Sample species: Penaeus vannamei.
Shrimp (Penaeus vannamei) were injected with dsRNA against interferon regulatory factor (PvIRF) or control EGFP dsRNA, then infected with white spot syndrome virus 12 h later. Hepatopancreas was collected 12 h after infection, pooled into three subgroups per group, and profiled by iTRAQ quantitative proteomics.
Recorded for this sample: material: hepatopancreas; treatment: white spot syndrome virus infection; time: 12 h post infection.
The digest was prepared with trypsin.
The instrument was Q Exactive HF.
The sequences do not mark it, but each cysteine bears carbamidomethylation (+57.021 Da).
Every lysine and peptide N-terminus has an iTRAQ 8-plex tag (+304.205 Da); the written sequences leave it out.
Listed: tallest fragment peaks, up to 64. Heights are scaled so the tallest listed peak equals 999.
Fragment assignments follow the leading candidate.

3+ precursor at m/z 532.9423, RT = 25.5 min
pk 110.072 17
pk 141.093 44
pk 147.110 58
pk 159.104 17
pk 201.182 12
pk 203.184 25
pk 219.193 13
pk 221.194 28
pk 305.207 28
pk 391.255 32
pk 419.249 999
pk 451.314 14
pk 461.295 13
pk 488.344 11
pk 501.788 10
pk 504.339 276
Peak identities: none made
Match: AVEGM[Oxidation]VQVCQR, 0.60
Observed mass: 1595.805 Da